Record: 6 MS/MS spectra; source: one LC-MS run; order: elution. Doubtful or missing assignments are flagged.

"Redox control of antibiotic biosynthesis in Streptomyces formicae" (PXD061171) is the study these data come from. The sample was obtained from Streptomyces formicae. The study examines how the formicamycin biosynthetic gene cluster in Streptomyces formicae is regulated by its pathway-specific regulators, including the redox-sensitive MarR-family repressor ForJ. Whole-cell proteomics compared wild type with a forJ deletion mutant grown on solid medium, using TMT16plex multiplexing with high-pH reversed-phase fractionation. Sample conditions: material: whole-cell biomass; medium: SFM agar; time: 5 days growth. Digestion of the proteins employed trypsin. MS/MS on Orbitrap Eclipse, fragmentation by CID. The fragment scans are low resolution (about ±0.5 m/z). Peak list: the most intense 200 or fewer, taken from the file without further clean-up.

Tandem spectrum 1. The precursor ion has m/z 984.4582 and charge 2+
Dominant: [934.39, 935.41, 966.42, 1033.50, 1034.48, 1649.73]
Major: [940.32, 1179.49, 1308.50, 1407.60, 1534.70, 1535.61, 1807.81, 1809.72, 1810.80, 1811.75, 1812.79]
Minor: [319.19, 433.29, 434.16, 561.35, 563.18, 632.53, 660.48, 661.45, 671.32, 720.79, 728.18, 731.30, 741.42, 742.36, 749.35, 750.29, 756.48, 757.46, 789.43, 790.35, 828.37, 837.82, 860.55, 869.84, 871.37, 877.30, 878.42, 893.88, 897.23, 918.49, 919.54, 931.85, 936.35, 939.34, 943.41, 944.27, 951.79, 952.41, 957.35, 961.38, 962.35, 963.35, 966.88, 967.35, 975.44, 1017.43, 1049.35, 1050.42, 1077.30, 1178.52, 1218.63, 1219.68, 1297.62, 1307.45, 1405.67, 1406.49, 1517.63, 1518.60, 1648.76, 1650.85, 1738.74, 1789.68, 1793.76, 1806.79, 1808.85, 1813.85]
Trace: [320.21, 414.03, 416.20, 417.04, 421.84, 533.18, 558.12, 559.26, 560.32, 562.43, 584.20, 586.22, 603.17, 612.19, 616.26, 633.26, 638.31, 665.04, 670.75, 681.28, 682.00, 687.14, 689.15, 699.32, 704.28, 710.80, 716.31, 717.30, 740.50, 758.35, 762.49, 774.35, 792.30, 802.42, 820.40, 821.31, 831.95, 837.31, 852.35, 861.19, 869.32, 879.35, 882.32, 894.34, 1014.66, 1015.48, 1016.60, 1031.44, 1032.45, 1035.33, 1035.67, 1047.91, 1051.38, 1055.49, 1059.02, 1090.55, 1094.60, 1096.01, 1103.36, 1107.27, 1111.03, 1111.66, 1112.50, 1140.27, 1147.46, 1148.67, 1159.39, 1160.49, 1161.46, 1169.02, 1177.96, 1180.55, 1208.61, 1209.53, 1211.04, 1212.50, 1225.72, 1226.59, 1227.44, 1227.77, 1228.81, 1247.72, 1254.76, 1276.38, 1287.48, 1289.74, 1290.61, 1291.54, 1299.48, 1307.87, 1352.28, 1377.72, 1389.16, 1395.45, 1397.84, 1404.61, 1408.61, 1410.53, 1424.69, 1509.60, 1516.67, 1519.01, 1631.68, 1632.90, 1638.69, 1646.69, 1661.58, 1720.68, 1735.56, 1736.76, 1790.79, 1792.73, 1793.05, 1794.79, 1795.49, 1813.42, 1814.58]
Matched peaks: 319.19 (y3), 416.20 (y4-H2O), 433.29 (b1), 434.16 (y4), 561.35 (b2), 562.43 (b2 iso1), 563.18 (y5), 660.48 (b3), 661.45 (b3 iso1), 731.30 (y6-H2O), 749.35 (y6), 789.43 (b4), 820.40 (y7), 877.30 (y8), 918.49 (b5), 919.54 (b5 iso1), 934.39 (y9), 1015.48 (b6-H2O), 1016.60 (b6-NH3), 1031.44 (y10-H2O), 1033.50 (b6), 1049.35 (y10), 1090.55 (b7), 1161.46 (y11-NH3), 1178.52 (y11), 1218.63 (b9), 1307.45 (y12), 1404.61 (b10), 1517.63 (y14-NH3), 1518.60 (y14-NH3 iso1), 1534.70 (y14), 1535.61 (y14 iso1), 1631.68 (b12-NH3), 1648.76 (b12), 1792.73 (b14)
Proposed sequence: [+304.2071]-QQVEEDGGAWEDSGR at M+1
P(correct): 99%
Mods: a TMTpro tag on the N-terminus | Chemical formula: C75[13C]7H124N22[15N]2O32 | Bond coverage: 13 of 14 | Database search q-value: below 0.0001 | Residues whose order the peaks leave open: S13-G14

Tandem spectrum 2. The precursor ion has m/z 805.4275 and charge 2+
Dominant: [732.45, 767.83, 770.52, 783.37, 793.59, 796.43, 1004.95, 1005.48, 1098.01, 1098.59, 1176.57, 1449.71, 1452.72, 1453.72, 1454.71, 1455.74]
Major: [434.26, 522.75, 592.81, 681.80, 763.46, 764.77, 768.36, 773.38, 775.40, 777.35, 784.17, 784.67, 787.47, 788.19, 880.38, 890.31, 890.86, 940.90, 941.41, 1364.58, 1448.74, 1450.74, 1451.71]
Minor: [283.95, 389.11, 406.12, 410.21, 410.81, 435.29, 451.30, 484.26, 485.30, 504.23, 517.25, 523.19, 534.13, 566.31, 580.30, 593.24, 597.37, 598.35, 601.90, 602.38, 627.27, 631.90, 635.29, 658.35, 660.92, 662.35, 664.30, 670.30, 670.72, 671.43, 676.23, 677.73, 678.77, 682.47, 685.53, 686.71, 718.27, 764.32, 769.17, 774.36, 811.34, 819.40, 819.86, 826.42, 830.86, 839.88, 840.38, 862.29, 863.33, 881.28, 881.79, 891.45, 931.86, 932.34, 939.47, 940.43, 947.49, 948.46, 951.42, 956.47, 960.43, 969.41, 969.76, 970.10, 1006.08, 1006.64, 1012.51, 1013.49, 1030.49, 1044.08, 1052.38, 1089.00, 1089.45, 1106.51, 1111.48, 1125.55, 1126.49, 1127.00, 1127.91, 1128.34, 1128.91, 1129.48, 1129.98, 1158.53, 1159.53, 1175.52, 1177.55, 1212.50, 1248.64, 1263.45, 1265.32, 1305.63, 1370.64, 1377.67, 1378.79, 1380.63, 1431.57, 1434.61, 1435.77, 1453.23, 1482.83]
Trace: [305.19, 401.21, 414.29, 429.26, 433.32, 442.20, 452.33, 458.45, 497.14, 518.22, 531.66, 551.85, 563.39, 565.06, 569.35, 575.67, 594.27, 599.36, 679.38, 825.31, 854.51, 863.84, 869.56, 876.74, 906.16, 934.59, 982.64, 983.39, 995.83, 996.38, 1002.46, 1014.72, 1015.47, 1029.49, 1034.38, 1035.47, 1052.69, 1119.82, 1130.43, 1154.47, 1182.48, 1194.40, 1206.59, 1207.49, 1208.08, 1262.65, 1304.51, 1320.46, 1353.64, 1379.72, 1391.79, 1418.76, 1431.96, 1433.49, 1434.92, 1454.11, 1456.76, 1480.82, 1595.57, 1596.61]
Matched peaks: 406.12 (a1), 434.26 (b1), 435.29 (b1 iso1), 484.26 (y4), 569.35 (a2), 597.37 (b2), 670.30 (y5), 783.37 (y6), 784.17 (y6 iso1), 826.42 (b5), 854.51 (y7), 939.47 (b6), 1012.51 (y9), 1125.55 (b7), 1158.53 (y10-NH3), 1175.52 (y10), 1262.65 (b8), 1434.61 (b10)
Proposed sequence: [+304.2071]-EYGTALWHTAR at M+1
P(correct): 45%
Other contenders: anything else (confidence 55%)

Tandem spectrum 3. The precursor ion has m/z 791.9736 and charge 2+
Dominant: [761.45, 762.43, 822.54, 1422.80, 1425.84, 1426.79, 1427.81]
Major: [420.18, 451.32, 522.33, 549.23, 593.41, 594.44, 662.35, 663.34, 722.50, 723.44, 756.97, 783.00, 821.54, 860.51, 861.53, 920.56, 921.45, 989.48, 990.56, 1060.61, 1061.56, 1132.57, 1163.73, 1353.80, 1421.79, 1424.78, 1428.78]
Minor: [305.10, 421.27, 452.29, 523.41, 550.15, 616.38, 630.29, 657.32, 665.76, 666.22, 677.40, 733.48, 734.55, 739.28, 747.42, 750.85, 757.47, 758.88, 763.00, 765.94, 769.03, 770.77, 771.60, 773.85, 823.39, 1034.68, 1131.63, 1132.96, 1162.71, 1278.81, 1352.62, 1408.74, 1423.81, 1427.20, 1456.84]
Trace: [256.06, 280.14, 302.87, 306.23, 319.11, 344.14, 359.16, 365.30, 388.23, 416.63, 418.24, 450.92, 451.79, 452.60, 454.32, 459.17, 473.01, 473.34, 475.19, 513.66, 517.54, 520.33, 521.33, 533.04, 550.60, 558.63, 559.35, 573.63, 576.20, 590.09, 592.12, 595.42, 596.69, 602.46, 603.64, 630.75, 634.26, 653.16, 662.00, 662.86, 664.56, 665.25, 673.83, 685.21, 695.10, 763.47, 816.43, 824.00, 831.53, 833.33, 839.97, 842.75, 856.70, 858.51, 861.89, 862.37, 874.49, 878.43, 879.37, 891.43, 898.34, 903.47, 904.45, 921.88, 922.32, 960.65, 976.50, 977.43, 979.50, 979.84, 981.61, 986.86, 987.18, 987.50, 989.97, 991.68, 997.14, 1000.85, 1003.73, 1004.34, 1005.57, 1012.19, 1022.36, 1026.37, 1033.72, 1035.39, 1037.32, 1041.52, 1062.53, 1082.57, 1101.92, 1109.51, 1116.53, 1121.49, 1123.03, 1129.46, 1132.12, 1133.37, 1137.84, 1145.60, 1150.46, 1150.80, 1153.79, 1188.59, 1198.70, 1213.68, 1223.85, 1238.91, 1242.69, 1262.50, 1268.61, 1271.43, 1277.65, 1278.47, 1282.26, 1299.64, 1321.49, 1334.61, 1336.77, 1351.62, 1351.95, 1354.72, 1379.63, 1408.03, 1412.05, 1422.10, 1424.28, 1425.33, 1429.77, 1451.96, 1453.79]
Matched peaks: 420.18 (b1), 421.27 (b1 iso1), 451.32 (y1), 521.33 (a2), 522.33 (y2), 523.41 (y2 iso1), 549.23 (b2), 593.41 (y3), 662.35 (b3), 722.50 (y4), 723.44 (y4 iso1), 733.48 (a4), 761.45 (b4), 821.54 (y5), 860.51 (b5), 920.56 (y6), 989.48 (b6), 1033.72 (y7), 1060.61 (b7), 1131.63 (b8), 1162.71 (y8)
Proposed sequence: [+304.2071]-DELVVEAAK[+304.2071] at M+1
P(correct): 99%
Mods: a TMTpro tag on the N-terminus and a TMTpro tag on K9 | Chemical formula: C58[13C]14H122N12[15N]4O22 | Bond coverage: 8 of 8 | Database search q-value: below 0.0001 | Residues whose order the peaks leave open: none

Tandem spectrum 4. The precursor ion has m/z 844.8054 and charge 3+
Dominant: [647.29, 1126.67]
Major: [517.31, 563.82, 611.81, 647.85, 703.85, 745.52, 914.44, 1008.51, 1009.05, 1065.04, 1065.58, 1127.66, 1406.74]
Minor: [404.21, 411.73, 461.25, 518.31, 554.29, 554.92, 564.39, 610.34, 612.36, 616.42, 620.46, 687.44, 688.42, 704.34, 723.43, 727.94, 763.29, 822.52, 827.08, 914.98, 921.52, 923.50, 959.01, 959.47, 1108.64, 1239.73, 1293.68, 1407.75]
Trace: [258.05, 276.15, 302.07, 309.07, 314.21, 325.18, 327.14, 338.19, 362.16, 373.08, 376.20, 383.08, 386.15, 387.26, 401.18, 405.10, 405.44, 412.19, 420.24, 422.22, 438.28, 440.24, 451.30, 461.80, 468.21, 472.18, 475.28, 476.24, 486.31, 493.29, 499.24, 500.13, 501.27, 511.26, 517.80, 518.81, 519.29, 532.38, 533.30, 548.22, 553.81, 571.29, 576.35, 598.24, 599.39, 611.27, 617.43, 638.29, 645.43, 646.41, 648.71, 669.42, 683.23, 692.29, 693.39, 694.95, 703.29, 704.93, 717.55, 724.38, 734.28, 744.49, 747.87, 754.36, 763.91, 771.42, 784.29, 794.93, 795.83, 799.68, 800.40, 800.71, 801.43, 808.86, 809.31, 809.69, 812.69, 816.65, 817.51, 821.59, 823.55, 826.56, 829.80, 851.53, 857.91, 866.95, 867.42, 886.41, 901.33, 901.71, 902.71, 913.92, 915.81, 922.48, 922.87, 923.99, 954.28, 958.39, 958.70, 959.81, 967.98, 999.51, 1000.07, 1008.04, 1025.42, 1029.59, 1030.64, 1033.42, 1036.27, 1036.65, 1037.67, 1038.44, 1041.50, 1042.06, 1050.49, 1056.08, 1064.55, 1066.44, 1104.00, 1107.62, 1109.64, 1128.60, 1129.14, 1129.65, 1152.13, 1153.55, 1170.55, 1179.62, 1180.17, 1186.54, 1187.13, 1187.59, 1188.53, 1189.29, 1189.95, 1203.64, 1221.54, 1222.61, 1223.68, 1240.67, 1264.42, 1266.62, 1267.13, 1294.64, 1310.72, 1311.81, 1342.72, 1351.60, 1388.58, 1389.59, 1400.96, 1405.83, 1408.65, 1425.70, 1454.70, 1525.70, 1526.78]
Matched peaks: 276.15 (y2), 404.21 (y3), 405.10 (y3 iso1), 420.24 (b1), 461.25 (b6^2), 517.31 (y4), 554.29 (b8^2), 563.82 (y10^2), 576.35 (b3), 616.42 (y5), 617.43 (y5 iso1), 620.46 (y11^2), 647.29 (b10^2), 687.44 (y6), 688.42 (y6 iso1), 703.85 (b11^2), 723.43 (b4), 724.38 (b4 iso1), 800.40 (y7), 816.65 (b13^2), 822.52 (b5), 823.55 (b5 iso1), 866.95 (b14^2), 914.44 (b15-H2O^2), 921.52 (b6), 922.48 (b6 iso1), 923.50 (b15^2), 959.01 (b16^2), 1008.51 (b17^2), 1036.65 (b7), 1037.67 (b7 iso1), 1065.58 (b18^2), 1108.64 (y10-H2O), 1126.67 (y10), 1127.66 (y10 iso1), 1179.62 (b20^2), 1222.61 (b9), 1223.68 (b9 iso1), 1239.73 (y11), 1240.67 (y11 iso1), 1293.68 (b10), 1294.64 (b10 iso1), 1406.74 (b11), 1407.75 (b11 iso1)
Proposed sequence: [+304.2071]-N[+0.9840]GVFVVDADALPQTIAVIQTR
P(correct): 98%
Mods: a TMTpro tag on the N-terminus and deamidation on N1 | Chemical formula: C107[13C]7H187N27[15N]2O35 | Precursor mass error: +0.9 ppm | Bond coverage: 18 of 20 | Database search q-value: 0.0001 | Residues whose order the peaks leave open: G2-V3, P12-Q13

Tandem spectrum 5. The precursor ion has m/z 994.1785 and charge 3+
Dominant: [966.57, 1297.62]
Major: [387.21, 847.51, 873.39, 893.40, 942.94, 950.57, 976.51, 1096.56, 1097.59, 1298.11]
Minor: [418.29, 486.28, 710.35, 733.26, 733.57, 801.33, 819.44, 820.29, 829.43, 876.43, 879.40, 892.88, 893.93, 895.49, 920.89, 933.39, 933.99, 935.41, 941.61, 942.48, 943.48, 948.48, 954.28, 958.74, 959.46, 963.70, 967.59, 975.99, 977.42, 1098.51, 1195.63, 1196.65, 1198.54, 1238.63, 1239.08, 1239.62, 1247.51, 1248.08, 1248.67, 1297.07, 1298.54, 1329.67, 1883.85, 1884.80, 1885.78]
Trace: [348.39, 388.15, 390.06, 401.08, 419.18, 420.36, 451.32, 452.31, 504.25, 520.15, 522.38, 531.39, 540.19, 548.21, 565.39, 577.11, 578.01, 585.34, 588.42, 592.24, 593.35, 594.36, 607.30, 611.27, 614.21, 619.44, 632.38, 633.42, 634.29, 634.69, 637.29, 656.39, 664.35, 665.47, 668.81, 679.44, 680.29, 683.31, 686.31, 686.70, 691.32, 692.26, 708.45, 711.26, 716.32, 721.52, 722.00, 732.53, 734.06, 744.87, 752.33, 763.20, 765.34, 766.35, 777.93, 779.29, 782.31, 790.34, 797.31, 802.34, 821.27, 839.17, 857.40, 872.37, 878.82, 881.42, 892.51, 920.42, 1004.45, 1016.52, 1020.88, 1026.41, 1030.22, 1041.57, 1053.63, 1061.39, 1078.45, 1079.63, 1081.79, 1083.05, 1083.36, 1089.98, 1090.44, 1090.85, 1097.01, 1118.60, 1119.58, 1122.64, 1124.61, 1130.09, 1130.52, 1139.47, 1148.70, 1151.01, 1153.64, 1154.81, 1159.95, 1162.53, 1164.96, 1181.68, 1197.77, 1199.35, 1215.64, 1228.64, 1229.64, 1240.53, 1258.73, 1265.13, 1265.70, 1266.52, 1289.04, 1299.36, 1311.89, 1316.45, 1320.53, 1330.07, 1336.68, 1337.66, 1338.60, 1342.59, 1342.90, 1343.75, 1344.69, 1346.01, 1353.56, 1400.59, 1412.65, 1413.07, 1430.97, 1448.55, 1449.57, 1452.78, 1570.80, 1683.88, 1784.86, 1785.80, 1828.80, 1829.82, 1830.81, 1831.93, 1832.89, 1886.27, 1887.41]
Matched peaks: 387.21 (y3), 388.15 (y3 iso1), 486.28 (y4), 692.26 (b3), 801.33 (y7), 802.34 (y7 iso1), 819.44 (b13^2), 876.43 (b5), 893.40 (b14^2), 933.39 (b15-H2O^2), 942.94 (b15^2), 976.51 (a7), 1004.45 (b7), 1096.56 (y10), 1118.60 (b8), 1119.58 (b8 iso1), 1195.63 (y11), 1196.65 (y11 iso1), 1239.08 (b21-H2O^2 or b21-NH3^2), 1248.08 (b21^2), 1248.67 (b9-NH3), 1265.70 (b9), 1266.52 (b9 iso1), 1297.62 (b22^2), 1336.68 (b10), 1337.66 (b10 iso1), 1883.85 (b15)
Proposed sequence: [+304.2071]-NIC[+57.0215]ALAGNFADEGFVPVVDTVVPDR at M+1
P(correct): 90%
Mods: a TMTpro tag on the N-terminus and carbamidomethylation on C3 | Chemical formula: C126[13C]7H208N32[15N]2O41S | Bond coverage: 12 of 24 | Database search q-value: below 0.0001 | Residues whose order the peaks leave open: N1-C3, A4-L5, A6-G7, D11-G13, P16-V18, D19-V21, P23-R25

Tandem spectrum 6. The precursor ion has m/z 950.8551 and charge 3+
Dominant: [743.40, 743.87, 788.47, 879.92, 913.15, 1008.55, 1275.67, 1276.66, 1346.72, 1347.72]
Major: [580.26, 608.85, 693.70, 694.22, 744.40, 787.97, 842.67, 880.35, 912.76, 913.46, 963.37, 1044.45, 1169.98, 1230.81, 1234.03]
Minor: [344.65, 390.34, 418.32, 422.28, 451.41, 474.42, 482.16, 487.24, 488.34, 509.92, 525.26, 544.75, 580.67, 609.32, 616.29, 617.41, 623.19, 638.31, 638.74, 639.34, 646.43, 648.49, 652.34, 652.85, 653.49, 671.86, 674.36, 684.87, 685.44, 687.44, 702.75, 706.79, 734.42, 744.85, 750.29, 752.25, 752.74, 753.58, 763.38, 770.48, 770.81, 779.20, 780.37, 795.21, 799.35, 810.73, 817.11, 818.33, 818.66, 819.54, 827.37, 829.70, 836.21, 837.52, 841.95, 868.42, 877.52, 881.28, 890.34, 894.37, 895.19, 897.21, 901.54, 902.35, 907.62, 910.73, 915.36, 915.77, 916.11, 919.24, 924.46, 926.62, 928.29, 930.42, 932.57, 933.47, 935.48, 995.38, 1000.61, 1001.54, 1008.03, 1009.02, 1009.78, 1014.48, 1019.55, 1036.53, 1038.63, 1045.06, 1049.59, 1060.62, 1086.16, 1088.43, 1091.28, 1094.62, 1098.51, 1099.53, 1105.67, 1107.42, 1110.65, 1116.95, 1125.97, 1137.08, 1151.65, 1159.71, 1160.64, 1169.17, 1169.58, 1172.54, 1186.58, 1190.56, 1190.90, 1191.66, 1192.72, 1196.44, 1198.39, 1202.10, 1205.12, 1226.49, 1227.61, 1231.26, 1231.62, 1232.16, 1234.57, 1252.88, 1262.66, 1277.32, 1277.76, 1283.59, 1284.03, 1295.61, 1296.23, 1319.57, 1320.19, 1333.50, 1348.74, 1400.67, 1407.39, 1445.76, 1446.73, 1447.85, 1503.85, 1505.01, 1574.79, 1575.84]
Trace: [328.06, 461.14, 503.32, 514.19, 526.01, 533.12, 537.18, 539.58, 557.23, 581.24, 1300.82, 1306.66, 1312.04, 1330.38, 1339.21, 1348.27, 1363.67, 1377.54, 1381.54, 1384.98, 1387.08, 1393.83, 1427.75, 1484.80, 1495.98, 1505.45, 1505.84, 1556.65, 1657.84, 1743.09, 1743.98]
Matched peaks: 390.34 (y3 or a1), 418.32 (b1), 503.32 (y4), 616.29 (y5), 743.40 (b13-H2O^2), 752.74 (b13^2), 763.38 (y6), 787.97 (b14^2), 907.62 (b17^2), 1000.61 (b18^2), 1019.55 (y8-NH3), 1036.53 (y8), 1159.71 (b9), 1230.81 (b22^2), 1275.67 (y11), 1346.72 (y12), 1347.72 (y12 iso1), 1445.76 (y13), 1446.73 (y13 iso1), 1503.85 (b13), 1505.01 (b13 iso1), 1574.79 (b14), 1743.09 (b16)
Proposed sequence: [+304.2071]-LAQAATDIAGSTVAPAAWSFLLSQR at M+1
P(correct): 90%
Mods: a TMTpro tag on the N-terminus | Chemical formula: C122[13C]7H206N32[15N]2O38 | Bond coverage: 12 of 24 | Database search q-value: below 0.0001 | Residues whose order the peaks leave open: A2-A9, G10-T12, P15-A16, S23-R25